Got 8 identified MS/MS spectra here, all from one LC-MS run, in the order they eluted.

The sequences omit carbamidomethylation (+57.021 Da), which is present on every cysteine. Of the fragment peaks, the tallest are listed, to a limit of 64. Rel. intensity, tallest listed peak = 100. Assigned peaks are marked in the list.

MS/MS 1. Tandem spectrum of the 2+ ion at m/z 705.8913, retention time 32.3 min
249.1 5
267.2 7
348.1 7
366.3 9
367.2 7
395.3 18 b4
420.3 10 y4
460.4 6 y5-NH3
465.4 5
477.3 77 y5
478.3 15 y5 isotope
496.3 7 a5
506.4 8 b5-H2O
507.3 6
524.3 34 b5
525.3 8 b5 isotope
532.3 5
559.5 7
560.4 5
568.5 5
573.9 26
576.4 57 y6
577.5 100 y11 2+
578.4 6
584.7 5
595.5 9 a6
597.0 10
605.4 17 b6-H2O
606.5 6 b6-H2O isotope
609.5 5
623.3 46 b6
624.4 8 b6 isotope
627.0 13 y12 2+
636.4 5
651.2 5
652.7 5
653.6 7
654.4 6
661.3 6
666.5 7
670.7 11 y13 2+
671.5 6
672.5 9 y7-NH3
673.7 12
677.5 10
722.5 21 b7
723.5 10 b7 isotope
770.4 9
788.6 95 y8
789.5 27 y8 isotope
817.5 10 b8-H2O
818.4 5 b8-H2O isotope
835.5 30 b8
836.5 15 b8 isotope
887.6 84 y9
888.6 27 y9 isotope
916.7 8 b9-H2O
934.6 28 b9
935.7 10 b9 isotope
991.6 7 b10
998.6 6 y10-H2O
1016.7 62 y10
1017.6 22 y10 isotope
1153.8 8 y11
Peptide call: ASVHEVVLVGGSTR
Confidence: high, 99%

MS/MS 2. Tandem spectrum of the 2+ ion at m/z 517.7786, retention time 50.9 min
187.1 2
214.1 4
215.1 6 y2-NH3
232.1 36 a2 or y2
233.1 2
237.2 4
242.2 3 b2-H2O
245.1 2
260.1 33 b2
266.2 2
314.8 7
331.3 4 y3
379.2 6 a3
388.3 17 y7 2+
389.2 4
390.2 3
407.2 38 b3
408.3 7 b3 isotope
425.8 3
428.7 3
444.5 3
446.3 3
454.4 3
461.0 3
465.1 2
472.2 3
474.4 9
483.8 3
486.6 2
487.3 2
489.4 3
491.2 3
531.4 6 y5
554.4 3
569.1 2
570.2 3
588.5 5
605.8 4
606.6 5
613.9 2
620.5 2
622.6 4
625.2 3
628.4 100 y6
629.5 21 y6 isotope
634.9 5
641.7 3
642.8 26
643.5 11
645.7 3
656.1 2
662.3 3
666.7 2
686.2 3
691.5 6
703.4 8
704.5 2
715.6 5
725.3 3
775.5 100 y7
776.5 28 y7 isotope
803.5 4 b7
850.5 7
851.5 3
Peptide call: CVFPSIVGR
Confidence: high, 99%

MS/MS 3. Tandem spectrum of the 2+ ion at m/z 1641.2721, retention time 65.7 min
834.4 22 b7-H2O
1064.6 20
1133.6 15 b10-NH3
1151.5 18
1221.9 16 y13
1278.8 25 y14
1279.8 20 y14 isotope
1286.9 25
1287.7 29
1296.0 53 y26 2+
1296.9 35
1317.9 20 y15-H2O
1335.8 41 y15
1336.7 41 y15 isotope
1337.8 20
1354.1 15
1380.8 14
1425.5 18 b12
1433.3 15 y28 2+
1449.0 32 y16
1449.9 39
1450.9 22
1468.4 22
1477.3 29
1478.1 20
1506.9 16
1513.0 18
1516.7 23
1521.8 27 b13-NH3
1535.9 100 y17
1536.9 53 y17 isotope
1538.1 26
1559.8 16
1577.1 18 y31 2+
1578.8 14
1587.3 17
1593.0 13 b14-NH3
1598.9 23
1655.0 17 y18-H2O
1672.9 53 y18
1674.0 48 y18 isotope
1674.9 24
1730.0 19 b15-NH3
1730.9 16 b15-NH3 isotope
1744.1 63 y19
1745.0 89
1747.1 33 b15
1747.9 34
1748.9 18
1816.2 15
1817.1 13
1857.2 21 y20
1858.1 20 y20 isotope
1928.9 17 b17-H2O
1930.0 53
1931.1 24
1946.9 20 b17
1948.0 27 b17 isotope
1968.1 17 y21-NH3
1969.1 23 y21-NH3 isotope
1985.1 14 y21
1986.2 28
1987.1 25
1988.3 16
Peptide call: EAESCDCLQGFQIAHSLGGGTGSGMGTLLISK
Confidence: fairly high, 90%

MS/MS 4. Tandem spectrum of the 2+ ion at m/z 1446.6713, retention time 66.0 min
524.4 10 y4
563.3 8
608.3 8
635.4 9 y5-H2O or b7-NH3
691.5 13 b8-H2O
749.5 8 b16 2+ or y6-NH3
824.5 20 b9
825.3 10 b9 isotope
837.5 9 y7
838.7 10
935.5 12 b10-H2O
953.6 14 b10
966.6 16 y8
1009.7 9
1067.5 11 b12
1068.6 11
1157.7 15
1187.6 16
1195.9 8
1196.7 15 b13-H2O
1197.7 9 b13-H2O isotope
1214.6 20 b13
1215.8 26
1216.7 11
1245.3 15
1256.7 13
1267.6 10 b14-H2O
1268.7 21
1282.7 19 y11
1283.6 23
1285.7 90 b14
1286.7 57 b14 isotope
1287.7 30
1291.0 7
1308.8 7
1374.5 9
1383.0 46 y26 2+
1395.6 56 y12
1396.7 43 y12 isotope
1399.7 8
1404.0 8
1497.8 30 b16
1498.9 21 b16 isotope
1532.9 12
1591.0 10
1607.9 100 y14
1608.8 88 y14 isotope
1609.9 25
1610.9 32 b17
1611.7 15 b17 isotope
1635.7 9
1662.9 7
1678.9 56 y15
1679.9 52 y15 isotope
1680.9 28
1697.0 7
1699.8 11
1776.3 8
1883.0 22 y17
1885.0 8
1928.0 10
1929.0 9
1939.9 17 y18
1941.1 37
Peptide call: AGHVTSVGDEGGFAPDLSNDEALEFVMK
Confidence: fairly high, 90%

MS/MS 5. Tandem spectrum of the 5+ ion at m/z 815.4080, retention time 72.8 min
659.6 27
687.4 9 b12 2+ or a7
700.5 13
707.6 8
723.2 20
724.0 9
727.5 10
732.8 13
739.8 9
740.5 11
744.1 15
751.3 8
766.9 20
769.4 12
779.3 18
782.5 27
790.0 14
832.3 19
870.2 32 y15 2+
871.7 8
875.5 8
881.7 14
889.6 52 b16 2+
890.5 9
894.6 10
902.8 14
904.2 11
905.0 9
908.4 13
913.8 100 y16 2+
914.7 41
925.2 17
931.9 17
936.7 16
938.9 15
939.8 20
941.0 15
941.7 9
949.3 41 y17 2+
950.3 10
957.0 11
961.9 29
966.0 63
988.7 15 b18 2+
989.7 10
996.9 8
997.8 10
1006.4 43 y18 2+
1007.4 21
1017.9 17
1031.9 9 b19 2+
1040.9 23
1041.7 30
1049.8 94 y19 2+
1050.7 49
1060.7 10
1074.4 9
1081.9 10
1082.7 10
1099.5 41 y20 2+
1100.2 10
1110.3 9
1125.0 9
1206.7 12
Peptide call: TIVMGVNHTEYQASMDVVSNASCTTNCLAPLVHVLLK
Confidence: fairly high, 90%

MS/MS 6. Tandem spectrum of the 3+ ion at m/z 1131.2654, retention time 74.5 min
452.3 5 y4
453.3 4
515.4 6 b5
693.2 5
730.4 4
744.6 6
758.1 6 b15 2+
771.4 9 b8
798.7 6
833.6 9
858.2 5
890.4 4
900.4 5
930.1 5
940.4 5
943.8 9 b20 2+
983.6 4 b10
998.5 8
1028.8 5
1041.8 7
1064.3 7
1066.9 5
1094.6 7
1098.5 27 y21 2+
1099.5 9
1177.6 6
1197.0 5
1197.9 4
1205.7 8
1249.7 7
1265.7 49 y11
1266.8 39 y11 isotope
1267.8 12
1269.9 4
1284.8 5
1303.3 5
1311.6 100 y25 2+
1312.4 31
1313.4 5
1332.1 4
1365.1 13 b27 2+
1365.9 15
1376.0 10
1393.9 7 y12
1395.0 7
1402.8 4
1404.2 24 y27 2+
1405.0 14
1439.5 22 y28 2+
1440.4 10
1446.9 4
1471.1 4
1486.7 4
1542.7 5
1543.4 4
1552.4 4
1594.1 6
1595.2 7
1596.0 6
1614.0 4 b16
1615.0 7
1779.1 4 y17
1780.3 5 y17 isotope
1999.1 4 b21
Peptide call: NSAELAGKPDVDGFLVGGASLKPEFLDIVAAYK
Confidence: fairly high, 90%

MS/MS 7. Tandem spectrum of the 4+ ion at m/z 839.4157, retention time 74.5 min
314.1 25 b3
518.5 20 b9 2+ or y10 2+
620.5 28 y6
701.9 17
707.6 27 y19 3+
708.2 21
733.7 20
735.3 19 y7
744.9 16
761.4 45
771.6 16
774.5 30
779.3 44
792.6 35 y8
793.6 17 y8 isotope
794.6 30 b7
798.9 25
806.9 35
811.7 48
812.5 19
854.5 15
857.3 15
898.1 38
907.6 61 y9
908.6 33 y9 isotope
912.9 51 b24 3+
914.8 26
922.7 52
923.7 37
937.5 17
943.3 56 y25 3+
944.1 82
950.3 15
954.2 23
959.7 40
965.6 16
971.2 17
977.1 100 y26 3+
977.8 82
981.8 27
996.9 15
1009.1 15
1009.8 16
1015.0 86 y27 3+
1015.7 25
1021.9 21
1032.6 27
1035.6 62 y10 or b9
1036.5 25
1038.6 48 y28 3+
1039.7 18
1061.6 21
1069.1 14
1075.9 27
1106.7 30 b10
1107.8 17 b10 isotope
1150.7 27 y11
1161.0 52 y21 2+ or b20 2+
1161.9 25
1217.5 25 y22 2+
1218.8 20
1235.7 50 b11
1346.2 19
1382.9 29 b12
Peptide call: [Acetyl]-AEALTHEQIAEFKEAFSLFDKDGDGTITTK
Confidence: high, 99%

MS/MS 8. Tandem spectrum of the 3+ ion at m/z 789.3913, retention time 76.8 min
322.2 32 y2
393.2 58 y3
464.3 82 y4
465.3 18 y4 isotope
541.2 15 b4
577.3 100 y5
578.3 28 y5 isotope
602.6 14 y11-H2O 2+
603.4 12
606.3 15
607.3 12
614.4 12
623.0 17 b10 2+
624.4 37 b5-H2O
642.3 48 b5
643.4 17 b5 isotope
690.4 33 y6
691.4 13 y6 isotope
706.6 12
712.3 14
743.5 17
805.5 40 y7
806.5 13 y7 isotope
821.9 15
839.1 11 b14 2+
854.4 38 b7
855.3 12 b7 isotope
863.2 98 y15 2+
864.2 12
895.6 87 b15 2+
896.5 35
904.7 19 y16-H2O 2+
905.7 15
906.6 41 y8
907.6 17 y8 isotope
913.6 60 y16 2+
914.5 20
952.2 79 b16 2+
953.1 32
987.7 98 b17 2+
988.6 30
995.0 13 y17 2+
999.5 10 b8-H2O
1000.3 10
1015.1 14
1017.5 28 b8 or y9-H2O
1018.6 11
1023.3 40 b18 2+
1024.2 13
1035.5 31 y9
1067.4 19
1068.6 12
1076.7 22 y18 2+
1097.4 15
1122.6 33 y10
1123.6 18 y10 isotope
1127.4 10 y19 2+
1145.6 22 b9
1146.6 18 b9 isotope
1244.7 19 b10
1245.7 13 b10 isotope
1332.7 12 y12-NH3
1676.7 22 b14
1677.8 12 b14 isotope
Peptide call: LTYYTPDYQVSETDILAAFR
Confidence: high, 99%

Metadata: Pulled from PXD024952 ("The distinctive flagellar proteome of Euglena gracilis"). Sample species: Euglena gracilis. Proteomic study of the flagella and pellicle of the photosynthetic protist Euglena gracilis. Isolated flagellar and pellicle fractions were each compared with whole cell lysate, three replicates each, to find proteins enriched in each fraction. Digestion of the proteins employed trypsin. MS/MS on LTQ Orbitrap Velos, fragmentation by CID. Fragment m/z values are accurate only to about 0.5.